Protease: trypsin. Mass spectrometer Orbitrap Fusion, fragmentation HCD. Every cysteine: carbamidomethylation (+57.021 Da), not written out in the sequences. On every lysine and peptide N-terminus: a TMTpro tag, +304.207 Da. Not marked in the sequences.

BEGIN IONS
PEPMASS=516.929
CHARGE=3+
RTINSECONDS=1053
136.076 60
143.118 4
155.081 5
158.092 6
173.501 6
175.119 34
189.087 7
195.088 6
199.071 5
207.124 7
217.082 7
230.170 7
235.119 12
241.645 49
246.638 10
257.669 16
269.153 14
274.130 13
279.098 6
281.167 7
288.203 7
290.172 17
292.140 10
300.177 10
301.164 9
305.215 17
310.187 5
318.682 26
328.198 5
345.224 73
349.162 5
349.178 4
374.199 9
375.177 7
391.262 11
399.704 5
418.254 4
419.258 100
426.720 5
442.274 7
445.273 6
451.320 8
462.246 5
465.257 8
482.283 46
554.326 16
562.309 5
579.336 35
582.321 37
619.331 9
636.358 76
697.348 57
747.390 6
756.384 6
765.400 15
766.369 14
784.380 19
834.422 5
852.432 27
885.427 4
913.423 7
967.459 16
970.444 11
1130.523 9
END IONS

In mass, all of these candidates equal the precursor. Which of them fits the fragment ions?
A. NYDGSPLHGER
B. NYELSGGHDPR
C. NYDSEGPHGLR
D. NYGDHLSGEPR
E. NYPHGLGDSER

Option C.

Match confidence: almost certain
Peak annotations:
y1: 175.119
y2: 288.203
y3: 345.224
y4: 482.283
y4^2+: 241.645
y5: 579.336
y5^2+: 290.172
y6: 636.358
y6^2+: 318.682
y7: 765.400
y8: 852.432
y8^2+: 426.720
y9: 967.459
y10: 1130.523
b1: 419.258
b2: 582.321
b3: 697.348
b4: 784.380
b5: 913.423
b6: 970.444
y1-17: 158.092
y3-17: 328.198
y4-17: 465.257
y5-17: 562.309
y6-17: 619.331
y7-18: 747.390
y7-18^2+: 374.199
y8-18: 834.422
b4-18: 766.369
a1: 391.262
a2: 554.326
a4: 756.384
a5: 885.427
int GP: 155.081
int SE-28: 189.087
int HG: 195.088
int SE-18: 199.071
int PH-28: 207.124
int SE: 217.082
int PH: 235.119
int YD: 279.098
int GPH: 292.140
int GPHG: 349.162
Imm-Y: 136.076
whole tag: 305.215